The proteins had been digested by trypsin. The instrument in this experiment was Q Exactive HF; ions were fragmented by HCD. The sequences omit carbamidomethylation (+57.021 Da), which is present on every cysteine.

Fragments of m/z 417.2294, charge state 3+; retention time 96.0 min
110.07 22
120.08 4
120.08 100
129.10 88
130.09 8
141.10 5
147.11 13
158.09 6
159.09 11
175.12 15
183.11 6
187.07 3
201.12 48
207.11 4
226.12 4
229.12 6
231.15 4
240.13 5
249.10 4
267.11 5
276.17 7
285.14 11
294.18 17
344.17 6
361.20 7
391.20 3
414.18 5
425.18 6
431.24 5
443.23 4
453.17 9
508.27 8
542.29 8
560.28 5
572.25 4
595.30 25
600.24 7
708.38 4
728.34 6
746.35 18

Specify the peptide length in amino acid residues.
The peptide is 10 residues long.

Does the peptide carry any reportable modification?
No, nothing to report.

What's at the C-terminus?
Residue: arginine (R).

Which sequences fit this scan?
KEQGVLSFWR
Certainty: 0.99

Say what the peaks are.
immonium F at 120.08, y1-NH3 at 158.09, immonium W at 159.09, y1 at 175.12, b2-H2O at 240.13, y2-NH3 at 344.17, y2 at 361.20, b4 at 443.23, y3 at 508.27, b5 at 542.29, y4 at 595.30, y5 at 708.38